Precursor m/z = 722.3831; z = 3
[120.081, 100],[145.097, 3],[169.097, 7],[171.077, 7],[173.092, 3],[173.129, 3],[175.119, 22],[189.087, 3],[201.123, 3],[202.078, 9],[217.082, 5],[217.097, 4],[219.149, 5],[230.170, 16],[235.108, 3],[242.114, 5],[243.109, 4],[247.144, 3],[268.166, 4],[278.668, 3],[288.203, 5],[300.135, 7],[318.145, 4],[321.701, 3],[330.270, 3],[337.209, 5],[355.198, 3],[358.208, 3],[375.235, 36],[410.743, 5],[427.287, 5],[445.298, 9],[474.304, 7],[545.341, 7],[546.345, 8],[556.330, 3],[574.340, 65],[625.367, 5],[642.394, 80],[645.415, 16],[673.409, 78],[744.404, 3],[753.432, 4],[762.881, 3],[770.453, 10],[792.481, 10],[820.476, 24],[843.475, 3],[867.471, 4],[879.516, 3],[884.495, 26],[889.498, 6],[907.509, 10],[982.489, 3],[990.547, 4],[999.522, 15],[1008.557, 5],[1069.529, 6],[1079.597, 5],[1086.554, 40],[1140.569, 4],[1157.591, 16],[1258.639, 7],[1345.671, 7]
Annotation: {"y1": 175.119, "y2": 288.203, "y3": 375.235, "y4": 474.304, "y5": 545.341, "y6": 642.394, "y6^2+": 321.701, "y7": 770.453, "y8": 884.495, "y9": 999.522, "y10": 1086.554, "y11": 1157.591, "y12": 1258.639, "y13": 1345.671, "b2": 445.298, "b3": 574.340, "b4": 673.409, "b4^2+": 337.209, "b5": 820.476, "b5^2+": 410.743, "b6": 907.509, "b7": 1008.557, "b8": 1079.597, "y3-NH3": 358.208, "y6-NH3": 625.367, "y7-NH3": 753.432, "y8-NH3": 867.471, "y9-NH3": 982.489, "y10-NH3": 1069.529, "y11-NH3": 1140.569, "b2-H2O": 427.287, "b3-H2O": 556.330, "b3-H2O^2+": 278.668, "b6-H2O": 889.498, "b7-H2O": 990.547, "a1": 330.270, "a3": 546.345, "a4": 645.415, "a5": 792.481, "a6": 879.516, "int. TA-CO": 145.097, "int. PA": 169.097, "int. ST-H2O": 171.077, "int. TA": 173.092, "int. SI-CO": 173.129, "int. ST": 189.087, "int. SI": 201.123, "int. SE": 217.082, "int. FS-H2O": 217.097, "int. VF-CO": 219.149, "int. FS": 235.108, "int. NQ": 243.109, "int. VF": 247.144, "int. PAV": 268.166, "int. PAVS": 355.198, "imm. F": 120.081, "cleaved tag": 230.170}
Candidate: K(+229.16)SEVFSTASDNQPAVSIR
Assignment confidence: very likely, 95%
Modified residues: a TMT 6/10/11-plex tag on K1
Formula: C90[13C]4H154N25[15N]O32
Calculated mass: 2164.1327 Da
Mass error: -2.4 ppm
Bond coverage: 16 of 17
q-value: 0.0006

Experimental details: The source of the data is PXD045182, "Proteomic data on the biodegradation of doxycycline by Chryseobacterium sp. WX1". Sample species: Chryseobacterium sp. P567. Experimental condition: strain: WX1; material: cells; time: 24 h; medium: doxycycline degradation medium. Digestion was done with trypsin. Instrument: Orbitrap Exploris 480, HCD.